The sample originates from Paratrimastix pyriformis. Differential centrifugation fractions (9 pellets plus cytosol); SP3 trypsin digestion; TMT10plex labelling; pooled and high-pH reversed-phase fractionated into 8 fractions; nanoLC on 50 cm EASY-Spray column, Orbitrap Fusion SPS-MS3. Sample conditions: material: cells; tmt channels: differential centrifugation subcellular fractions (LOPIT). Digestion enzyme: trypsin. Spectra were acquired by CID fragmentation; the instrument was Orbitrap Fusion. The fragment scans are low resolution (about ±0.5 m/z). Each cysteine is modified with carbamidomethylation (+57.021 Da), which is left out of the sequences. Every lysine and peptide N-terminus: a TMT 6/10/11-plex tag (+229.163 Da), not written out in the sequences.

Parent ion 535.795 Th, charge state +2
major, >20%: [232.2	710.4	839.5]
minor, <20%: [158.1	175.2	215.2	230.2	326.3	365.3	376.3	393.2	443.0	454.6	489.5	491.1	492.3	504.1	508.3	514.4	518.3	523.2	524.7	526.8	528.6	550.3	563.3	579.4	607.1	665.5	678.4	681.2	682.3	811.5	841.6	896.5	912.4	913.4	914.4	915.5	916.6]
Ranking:
* YVAFEGR | 99%
Formula: C47[13C]4H76N11[15N]O13; Intensity explained: 66%; Bonds covered: 6 of 6; Taxon: Paratrimastix pyriformis; Observed mass: 1069.575 Da
Peak identities: 839.5 b5, 232.2 y2, 710.4 b4, 526.8 precursor-18(2+), 678.4 y6, 563.3 b3, 492.3 b2, 393.2 b1, 896.5 b6, 579.4 y5, 811.5 a5, 215.2 y2-17, 365.3 a1, 158.1 y1-17, 508.3 y4, 175.2 y1